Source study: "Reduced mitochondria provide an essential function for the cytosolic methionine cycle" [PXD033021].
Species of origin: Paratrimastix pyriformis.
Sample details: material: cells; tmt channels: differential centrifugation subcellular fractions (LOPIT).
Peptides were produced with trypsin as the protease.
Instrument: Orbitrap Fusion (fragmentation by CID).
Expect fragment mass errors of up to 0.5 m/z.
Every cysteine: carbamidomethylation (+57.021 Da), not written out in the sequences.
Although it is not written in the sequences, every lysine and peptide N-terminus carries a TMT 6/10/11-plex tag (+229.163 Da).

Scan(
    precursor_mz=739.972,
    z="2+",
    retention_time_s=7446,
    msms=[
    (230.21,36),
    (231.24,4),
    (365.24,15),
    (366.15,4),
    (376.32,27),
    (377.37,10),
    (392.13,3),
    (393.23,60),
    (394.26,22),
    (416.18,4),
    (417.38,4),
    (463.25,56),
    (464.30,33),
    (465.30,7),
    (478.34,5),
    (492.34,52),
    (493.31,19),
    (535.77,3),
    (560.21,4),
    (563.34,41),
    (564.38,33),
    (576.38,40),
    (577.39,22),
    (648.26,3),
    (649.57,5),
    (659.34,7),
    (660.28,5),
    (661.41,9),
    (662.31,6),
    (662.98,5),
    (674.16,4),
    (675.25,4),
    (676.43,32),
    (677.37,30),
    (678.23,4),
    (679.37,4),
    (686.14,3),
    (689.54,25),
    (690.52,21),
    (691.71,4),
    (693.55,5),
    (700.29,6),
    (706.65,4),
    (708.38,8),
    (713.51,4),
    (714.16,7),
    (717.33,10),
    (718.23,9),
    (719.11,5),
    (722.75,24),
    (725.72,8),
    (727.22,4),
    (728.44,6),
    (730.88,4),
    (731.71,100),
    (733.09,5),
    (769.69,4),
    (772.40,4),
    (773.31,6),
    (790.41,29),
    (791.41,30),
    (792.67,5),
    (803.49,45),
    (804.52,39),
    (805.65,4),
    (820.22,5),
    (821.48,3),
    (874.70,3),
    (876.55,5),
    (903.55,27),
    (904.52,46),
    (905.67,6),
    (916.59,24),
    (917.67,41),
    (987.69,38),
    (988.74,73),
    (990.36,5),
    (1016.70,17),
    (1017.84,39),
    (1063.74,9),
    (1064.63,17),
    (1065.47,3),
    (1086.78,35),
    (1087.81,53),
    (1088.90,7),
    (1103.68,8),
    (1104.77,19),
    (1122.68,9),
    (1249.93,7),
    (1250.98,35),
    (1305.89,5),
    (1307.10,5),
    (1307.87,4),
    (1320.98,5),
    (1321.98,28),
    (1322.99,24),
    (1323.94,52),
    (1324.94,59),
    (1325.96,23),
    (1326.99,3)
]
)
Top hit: YVALNLLSK
ID confidence: 99%
Mods: only the fixed ones
Calculated mass: 1477.9274 Da
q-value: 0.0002
Fragment annotation:
a1: 365.24
y1: 376.32
y1 isotope: 377.37
b1: 393.23
b1 isotope: 394.26
y2: 463.25
b2: 492.34
b2 isotope: 493.31
b3: 563.34
y3: 576.38
b4: 676.43
y4: 689.54
b5-H2O: 772.40
b5: 790.41
y5: 803.49
b6: 903.55
y6: 916.59
y7: 987.69
b7: 1016.70
y8: 1086.78
b8: 1103.68